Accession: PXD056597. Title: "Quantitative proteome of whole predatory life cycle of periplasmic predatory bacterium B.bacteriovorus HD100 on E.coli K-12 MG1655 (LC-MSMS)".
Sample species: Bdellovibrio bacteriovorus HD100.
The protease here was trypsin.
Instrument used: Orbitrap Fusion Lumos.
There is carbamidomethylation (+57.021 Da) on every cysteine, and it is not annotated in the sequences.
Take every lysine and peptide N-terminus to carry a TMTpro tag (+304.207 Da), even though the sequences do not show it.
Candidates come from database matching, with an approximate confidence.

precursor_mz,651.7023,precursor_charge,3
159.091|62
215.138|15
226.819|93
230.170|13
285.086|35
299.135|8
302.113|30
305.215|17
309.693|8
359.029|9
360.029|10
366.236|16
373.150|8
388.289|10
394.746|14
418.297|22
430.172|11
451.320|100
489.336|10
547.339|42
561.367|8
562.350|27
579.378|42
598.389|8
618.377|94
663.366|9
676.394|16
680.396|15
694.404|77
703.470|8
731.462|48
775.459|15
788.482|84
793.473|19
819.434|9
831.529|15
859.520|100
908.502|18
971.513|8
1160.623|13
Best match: LEALGAWDVDQK
Posterior probability: 0.99
Other contenders: none found
Mods: only the fixed ones; Chemical formula: C76[13C]14H143N17[15N]4O26; Theoretical neutral mass: 1952.0864 Da; Explained intensity: 75%; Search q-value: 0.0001; Source protein: Energy-dependent translational throttle protein EttA (ettA, Q6MNC7); Protein positions: 136-147; Residues the ladder does not order: none
Peak annotations: Imm-W at 159.091, internal WD at 302.113, cleaved tag at 305.215, internal AWD at 373.150, b1 at 418.297, internal GAWD at 430.172, y1 at 451.320, b2 at 547.339, y2-H2O at 561.367, y2-NH3 at 562.350, y2 at 579.378, b3 at 618.377, y3-H2O at 676.394, y3 at 694.404, a4 at 703.470, b4 at 731.462, y4-H2O at 775.459, b5 at 788.482, y4 at 793.473, a6 at 831.529, b6 at 859.520, y5 at 908.502, b8 at 1160.623